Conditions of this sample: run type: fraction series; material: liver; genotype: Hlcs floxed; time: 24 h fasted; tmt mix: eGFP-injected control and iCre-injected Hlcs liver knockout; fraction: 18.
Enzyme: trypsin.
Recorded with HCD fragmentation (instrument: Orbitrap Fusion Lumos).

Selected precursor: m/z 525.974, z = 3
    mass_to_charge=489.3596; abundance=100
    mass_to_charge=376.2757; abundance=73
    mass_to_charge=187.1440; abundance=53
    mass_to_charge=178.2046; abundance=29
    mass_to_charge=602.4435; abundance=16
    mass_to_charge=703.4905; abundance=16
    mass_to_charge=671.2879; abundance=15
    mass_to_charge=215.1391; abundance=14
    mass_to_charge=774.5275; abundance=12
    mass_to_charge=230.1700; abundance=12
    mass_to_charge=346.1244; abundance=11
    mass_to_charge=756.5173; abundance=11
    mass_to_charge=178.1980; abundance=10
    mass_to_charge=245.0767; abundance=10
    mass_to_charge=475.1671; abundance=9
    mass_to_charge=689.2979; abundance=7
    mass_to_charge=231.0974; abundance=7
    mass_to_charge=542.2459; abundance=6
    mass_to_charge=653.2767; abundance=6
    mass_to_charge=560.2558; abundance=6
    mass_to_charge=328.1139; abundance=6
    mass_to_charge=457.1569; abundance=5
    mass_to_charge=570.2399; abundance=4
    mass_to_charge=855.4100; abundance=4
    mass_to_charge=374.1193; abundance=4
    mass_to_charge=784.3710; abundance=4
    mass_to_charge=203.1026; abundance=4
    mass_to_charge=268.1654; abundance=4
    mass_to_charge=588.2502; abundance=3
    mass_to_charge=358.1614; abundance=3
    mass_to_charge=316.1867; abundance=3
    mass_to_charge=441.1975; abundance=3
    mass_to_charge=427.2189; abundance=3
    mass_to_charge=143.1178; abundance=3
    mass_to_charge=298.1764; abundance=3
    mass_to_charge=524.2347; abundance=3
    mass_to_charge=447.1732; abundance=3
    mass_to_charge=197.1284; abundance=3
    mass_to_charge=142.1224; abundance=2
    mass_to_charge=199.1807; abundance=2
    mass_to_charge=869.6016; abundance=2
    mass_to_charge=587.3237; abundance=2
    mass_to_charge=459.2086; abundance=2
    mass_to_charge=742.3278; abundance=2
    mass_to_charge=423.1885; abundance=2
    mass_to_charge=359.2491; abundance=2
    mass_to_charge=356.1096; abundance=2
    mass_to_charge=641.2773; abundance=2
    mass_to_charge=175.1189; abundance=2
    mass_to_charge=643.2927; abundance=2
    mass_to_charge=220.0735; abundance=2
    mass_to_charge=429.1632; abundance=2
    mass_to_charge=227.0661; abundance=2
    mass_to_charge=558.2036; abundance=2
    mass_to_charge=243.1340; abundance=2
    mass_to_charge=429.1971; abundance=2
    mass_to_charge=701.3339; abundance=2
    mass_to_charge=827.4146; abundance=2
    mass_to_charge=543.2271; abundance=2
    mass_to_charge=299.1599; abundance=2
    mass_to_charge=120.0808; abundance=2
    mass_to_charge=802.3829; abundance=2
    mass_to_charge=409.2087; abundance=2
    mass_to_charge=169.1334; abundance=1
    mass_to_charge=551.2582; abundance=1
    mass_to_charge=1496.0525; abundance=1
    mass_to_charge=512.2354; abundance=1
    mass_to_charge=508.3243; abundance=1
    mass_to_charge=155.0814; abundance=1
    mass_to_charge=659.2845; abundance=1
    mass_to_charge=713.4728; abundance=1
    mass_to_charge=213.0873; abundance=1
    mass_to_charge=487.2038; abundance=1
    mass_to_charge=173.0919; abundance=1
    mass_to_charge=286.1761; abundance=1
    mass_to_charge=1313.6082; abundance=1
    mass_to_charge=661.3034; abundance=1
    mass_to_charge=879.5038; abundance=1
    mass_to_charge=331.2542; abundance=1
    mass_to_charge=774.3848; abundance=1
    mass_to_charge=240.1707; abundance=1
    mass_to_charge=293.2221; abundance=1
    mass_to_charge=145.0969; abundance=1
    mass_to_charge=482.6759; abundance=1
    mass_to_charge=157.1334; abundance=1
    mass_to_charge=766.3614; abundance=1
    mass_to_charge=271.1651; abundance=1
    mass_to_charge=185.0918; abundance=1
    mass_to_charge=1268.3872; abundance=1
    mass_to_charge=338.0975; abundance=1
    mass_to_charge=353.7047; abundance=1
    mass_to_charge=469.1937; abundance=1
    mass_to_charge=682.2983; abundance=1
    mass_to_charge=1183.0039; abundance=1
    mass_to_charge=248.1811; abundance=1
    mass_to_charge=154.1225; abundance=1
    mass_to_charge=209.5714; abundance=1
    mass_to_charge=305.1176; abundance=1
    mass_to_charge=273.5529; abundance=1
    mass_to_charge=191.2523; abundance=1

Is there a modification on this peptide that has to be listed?
Yes, list a TMT 6/10/11-plex tag on K12.

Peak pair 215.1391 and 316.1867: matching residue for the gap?
Gap: 101.0476 | Match: threonine (T) | Residue mass: 101.0477

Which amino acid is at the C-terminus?
Lysine, symbol K.

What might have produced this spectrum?
TLTEDEIATILK(+229.16) [confident]

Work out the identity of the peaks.
* 376.2757 = y1
* 489.3596 = y2
* 602.4435 = y3
* 703.4905 = y4
* 774.5275 = y5
* 215.1391 = b2
* 316.1867 = b3
* 560.2558 = b5
* 689.2979 = b6
* 802.3829 = b7
* 359.2491 = y1-NH3
* 756.5173 = y5-H2O
* 869.6016 = y6-H2O
* 197.1284 = b2-H2O
* 298.1764 = b3-H2O
* 427.2189 = b4-H2O
* 542.2459 = b5-H2O
* 671.2879 = b6-H2O
* 784.3710 = b7-H2O
* 855.4100 = b8-H2O
* 187.1440 = a2
* 661.3034 = a6
* 774.3848 = a7
* 145.0969 = int. AT-CO
* 155.0814 = int. AT-H2O
* 173.0919 = int. AT
* 203.1026 = int. TE-CO
* 213.0873 = int. TE-H2O
* 227.0661 = int. ED-H2O
* 231.0974 = int. TE
* 243.1340 = int. EI
* 245.0767 = int. ED
* 268.1654 = int. IAT-H2O
* 286.1761 = int. IAT
* 328.1139 = int. TED-H2O
* 346.1244 = int. TED
* 356.1096 = int. EDE-H2O
* 358.1614 = int. DEI
* 374.1193 = int. EDE
* 429.1971 = int. DEIA
* 459.2086 = int. LTED
* 475.1671 = int. TEDE
* 487.2038 = int. EDEI
* 230.1700 = tag ion

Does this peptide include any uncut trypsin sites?
The peptide contains none.

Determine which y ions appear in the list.
y1, y2, y3, y4 and y5.